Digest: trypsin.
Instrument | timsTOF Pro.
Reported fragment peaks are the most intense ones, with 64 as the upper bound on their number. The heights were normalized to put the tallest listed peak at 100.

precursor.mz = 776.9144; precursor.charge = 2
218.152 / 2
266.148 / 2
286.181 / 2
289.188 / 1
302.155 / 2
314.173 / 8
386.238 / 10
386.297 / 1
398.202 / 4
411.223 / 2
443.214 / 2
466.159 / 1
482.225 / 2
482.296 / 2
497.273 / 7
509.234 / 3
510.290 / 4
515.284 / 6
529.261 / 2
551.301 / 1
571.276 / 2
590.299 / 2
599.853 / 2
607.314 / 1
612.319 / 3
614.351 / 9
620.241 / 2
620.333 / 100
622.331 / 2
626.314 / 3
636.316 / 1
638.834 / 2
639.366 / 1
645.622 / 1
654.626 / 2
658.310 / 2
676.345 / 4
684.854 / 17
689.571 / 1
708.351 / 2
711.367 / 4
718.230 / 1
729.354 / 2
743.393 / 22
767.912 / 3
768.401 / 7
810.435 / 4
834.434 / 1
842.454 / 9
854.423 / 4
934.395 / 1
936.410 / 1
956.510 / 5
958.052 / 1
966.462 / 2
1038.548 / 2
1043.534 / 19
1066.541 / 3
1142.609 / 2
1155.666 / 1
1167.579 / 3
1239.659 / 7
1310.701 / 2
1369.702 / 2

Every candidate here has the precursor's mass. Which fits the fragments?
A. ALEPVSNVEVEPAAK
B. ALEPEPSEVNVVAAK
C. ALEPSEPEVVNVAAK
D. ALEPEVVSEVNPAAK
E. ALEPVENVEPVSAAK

A, that is, ALEPVSNVEVEPAAK.

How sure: 99%
Ion assignments: 620.33 = y12 2+, 743.39 = y7, 1043.53 = y10, 684.85 = y13 2+, 386.24 = y4, 842.45 = y8, 614.35 = y6, 314.17 = b3, 768.40 = precursor-NH3 2+, 1239.66 = y12, 497.27 = y5-H2O, 515.28 = y5, 956.51 = y9, 676.35 = y13-NH3 2+, 510.29 = b5, 398.20 = internal PVSN, 810.44 = b8, 711.37 = b7, 626.31 = internal PVSNVE, 767.91 = precursor-H2O 2+, 1167.58 = b11, 1038.55 = b10, 1142.61 = y11, 482.30 = a5, 286.18 = a3, 411.22 = b4, 218.15 = y2, 289.19 = y3